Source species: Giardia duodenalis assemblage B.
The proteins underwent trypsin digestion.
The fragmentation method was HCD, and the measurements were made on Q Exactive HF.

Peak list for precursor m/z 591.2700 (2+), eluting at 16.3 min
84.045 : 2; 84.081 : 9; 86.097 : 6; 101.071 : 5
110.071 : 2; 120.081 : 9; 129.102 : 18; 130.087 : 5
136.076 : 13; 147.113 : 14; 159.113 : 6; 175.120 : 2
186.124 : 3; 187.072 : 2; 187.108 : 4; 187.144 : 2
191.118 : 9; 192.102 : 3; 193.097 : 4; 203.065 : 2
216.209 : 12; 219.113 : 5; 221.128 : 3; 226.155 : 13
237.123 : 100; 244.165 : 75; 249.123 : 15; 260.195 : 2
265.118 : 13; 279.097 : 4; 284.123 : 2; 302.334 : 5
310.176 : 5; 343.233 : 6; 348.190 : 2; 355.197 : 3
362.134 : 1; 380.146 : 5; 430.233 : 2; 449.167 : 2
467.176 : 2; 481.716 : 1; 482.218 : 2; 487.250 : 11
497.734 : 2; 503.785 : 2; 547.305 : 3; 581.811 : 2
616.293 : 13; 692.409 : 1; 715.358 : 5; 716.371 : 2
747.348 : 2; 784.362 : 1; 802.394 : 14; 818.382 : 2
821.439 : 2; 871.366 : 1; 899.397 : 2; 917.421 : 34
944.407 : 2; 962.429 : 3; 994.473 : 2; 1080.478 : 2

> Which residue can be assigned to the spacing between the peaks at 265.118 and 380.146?
That is a gap of 115.028, so it matches aspartate (D) (residue mass 115.027).

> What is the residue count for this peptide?
A total of 11 residues.

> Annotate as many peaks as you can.
147.113 -> y1 +K; 244.165 -> y2 +P; 430.233 -> y4 +GE; 487.250 -> y5 +G; 616.293 -> y6 +E; 715.358 -> y7 +V; 802.394 -> y8 +S; 917.421 -> y9 +D; 1080.478 -> y10 +Y; 265.118 -> b2 +TY; 380.146 -> b3 +D; 467.176 -> b4 +S; 129.102 -> y1-H2O; 130.087 -> y1-NH3; 226.155 -> y2-H2O; 355.197 -> y3-H2O; 362.134 -> b3-H2O; 449.167 -> b4-H2O; 237.123 -> a2; 159.113 -> internal-SV-CO; 187.072 -> internal-EG; 187.108 -> internal-SV; 203.065 -> internal-DS; 279.097 -> internal-YD; 284.123 -> internal-GEP; 84.045 -> E-H2O immonium; 84.081 -> K-NH3 immonium; 136.076 -> Y immonium

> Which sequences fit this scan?
TYDSVEGGEPK, probability 99%

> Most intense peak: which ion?
The peak at m/z 237.123 is a2: the first 2 residues (TY), charge 1+, minus CO.